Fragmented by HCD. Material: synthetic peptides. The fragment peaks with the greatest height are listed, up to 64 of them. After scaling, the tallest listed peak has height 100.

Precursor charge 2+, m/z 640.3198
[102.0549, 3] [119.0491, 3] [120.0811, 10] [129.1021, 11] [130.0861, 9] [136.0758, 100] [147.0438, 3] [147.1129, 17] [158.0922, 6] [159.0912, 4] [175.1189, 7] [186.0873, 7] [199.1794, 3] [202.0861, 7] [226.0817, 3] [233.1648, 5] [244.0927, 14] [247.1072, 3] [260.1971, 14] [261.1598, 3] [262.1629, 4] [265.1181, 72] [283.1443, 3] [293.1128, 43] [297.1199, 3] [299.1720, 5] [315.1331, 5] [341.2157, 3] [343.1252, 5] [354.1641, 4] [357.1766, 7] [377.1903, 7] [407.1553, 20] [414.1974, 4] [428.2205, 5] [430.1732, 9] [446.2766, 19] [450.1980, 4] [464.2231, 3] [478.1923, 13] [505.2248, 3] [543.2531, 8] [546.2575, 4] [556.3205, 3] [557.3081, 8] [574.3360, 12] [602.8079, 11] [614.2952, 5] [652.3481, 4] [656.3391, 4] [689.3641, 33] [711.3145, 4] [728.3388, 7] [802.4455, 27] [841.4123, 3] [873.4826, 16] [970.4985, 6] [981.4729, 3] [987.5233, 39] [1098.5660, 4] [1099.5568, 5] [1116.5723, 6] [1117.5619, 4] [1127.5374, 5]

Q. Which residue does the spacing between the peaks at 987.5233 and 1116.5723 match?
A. The residue mass of glutamate (E) is 129.0426, which matches the gap of 129.0490.

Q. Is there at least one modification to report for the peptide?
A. No, there is none to report.

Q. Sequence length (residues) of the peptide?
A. 10 residues in total.

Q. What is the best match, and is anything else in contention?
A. YENAIDQWLK
Assignment confidence: 0.99
Not ruled out: none close

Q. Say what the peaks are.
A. imm. E = 102.0549 | y1-H2O = 129.1021 | y1-NH3 = 130.0861 | imm. Y = 136.0758 | y1 = 147.1129 | int NA-CO = 158.0922 | imm. W = 159.0912 | int NA = 186.0873 | int EN-H2O = 226.0817 | int EN = 244.0927 | y2 = 260.1971 | a2 = 265.1181 | b2 = 293.1128 | int NAI = 299.1720 | int IDQ = 357.1766 | b3 = 407.1553 | int NAID = 414.1974 | int DQW = 430.1732 | y3 = 446.2766 | a4 = 450.1980 | b4 = 478.1923 | int IDQW = 543.2531 | y4-H2O = 556.3205 | y4-NH3 = 557.3081 | y4 = 574.3360 | y5 = 689.3641 | y6 = 802.4455 | y7 = 873.4826 | y8-NH3 = 970.4985 | y8 = 987.5233 | y9-H2O = 1098.5660 | y9 = 1116.5723